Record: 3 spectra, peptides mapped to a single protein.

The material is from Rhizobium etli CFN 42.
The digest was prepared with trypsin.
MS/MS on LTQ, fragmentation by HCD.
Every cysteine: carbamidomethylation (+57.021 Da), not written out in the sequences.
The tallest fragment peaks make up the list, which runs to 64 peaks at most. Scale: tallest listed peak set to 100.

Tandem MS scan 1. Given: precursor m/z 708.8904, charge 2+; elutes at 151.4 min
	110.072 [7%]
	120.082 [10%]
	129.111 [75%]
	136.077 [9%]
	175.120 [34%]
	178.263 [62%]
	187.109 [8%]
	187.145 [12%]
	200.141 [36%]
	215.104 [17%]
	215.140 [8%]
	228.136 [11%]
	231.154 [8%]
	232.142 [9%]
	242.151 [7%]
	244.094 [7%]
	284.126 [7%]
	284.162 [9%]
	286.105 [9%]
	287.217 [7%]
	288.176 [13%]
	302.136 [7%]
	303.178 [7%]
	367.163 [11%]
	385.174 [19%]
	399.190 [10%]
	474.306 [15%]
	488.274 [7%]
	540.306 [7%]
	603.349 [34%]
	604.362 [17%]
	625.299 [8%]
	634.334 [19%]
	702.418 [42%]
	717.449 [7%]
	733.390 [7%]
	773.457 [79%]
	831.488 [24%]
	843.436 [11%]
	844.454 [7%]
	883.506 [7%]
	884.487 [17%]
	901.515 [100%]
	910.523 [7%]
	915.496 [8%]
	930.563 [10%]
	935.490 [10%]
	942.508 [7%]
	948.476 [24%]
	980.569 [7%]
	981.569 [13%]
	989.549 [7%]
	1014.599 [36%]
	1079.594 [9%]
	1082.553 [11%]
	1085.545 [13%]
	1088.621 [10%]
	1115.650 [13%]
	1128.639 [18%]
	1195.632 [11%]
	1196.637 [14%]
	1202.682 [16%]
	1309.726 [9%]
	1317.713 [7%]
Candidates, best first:
1) VDSTLQAVESLVR: 99%
Marked peaks:
* 901.515 = y8
* 773.457 = y7
* 702.418 = y6
* 1014.599 = y9
* 175.120 = y1
* 603.349 = y5
* 385.174 = b4-H2O
* 884.487 = y8-NH3
* 215.104 = b2
* 1202.682 = y11
* 474.306 = y4
* 1115.650 = y10
* 187.145 = TL-CO internal
* 187.109 = a2
* 215.140 = TL internal
* 1317.713 = y12
* 883.506 = y8-H2O
* 284.126 = b3-H2O
* 242.151 = LQ internal
* 302.136 = b3

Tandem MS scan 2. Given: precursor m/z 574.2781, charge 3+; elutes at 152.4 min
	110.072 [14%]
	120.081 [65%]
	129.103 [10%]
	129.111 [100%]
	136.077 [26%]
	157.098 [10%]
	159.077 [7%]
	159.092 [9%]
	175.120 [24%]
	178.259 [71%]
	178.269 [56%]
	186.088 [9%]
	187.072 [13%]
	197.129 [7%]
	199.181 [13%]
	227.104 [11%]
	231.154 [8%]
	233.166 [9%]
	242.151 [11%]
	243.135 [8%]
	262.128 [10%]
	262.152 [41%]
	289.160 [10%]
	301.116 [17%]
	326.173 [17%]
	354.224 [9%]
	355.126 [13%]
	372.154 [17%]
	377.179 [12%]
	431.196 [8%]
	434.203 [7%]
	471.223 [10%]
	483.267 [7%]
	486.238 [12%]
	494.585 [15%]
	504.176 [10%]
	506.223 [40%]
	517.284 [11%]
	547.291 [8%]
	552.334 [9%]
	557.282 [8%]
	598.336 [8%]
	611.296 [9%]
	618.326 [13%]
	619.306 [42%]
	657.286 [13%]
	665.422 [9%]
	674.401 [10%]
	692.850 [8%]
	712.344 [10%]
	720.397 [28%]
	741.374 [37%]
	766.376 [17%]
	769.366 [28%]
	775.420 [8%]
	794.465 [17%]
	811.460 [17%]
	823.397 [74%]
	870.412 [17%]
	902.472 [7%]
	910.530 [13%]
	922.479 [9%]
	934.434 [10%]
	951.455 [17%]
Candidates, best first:
1) ANDAVGELQGFIEDSR: 99%
Marked peaks:
* 823.397 = y7
* 120.081 = imm. F
* 619.306 = y5
* 262.152 = y2
* 506.223 = y4
* 175.120 = y1
* 301.116 = b3
* 766.376 = y6
* 951.455 = y8
* 372.154 = b4
* 657.286 = b7
* 355.126 = b4-NH3
* 377.179 = y3
* 934.434 = y8-NH3
* 471.223 = b5
* 186.088 = b2

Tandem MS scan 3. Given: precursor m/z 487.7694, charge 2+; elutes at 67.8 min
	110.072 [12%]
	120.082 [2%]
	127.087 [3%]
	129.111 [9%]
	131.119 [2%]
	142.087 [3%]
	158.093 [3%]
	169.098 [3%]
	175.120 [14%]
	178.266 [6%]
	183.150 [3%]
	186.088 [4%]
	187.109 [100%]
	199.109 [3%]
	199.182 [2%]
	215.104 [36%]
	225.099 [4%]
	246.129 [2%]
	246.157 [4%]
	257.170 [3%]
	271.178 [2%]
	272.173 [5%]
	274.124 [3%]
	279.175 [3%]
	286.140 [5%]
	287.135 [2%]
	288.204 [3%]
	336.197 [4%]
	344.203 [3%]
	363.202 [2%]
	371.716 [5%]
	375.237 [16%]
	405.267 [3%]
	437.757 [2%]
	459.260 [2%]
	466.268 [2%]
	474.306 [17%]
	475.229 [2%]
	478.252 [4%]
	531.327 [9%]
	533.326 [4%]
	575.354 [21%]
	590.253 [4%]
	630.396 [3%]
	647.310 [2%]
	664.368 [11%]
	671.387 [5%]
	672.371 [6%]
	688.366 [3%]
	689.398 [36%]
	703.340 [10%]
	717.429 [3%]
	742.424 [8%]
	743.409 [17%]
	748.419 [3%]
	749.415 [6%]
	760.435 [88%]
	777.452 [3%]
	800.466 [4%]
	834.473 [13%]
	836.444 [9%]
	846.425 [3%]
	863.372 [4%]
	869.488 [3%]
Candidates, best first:
1) DVANTVSLR: 99%
Marked peaks:
* 187.109 = a2
* 760.435 = y7
* 215.104 = b2
* 689.398 = y6
* 575.354 = y5
* 743.409 = y7-NH3
* 474.306 = y4
* 375.237 = y3
* 175.120 = y1
* 742.424 = y7-H2O
* 672.371 = y6-NH3
* 671.387 = y6-H2O
* 286.140 = b3
* 371.716 = y7-H2O^2+
* 336.197 = y6-H2O^2+
* 186.088 = AN internal
* 279.175 = y5-H2O^2+
* 158.093 = y1-NH3
* 288.204 = y2
* 271.178 = y2-NH3
* 287.135 = ANT internal
Apparently also in the isolation window: LCIDNDAR (2+, m/z 488.73): y2 246.157, b2 274.124, y4 475.229, y5 590.253, y6 703.340, y7 863.372

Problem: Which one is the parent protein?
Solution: ABC transporter protein (RHE_CH02347, Q2K7Q9).

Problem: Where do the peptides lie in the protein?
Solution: ANDAVGELQGFIEDSR (157-172), VDSTLQAVESLVR (217-229), DVANTVSLR (320-328).

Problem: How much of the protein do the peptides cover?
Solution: 38 of 456 amino acid residues (8%).